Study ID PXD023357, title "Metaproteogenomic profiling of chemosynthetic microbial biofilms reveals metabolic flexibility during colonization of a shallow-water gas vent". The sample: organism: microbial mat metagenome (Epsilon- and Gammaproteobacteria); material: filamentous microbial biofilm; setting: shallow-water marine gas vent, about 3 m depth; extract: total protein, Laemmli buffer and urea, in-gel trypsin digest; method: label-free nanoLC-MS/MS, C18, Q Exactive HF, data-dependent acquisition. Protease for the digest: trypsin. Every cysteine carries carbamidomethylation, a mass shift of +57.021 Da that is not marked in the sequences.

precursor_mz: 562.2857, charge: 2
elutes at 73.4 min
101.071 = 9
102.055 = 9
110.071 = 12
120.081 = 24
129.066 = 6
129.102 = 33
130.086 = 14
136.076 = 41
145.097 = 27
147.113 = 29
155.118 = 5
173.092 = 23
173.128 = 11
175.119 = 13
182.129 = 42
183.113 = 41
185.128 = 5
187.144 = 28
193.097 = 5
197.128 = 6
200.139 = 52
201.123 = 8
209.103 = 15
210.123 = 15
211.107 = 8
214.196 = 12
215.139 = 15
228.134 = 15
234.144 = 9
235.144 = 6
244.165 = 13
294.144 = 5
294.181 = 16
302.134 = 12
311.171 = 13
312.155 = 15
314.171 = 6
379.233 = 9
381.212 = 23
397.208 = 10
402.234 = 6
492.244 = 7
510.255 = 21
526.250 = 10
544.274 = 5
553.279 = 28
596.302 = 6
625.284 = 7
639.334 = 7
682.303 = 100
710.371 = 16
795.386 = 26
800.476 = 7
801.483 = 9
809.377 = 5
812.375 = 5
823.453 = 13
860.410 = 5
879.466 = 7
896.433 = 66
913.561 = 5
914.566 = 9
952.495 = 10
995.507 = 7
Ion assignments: {"147.113": "y1 +K", "294.181": "y2 +F", "381.212": "y3 +S", "510.255": "y4 +E", "625.284": "y5 +D", "682.303": "y6 +G", "795.386": "y7 +I", "896.433": "y8 +T", "995.507": "y9 +V", "228.134": "b2 +QV", "129.102": "y1-H2O", "130.086": "y1-NH3", "492.244": "y4-H2O", "210.123": "b2-H2O", "211.107": "b2-NH3", "311.171": "b3-H2O", "312.155": "b3-NH3", "596.302": "b6-H2O", "812.375": "b8-H2O", "101.071": "a1", "200.139": "a2", "553.279": "precursor-H2O^2", "173.128": "internal VT-CO", "183.113": "internal VT-H2O", "187.144": "internal TI-CO", "197.128": "internal TI-H2O", "201.123": "internal VT", "215.139": "internal TI", "102.055": "immonium E", "120.081": "immonium F"}
Putative peptide: QVTIGDESFK
Chance of being right: 99%
Alternatives: none
PTMs: none; Chemical formula: C49H78N12O18; Explained intensity: 63%; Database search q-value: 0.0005; Residues the ladder does not order: none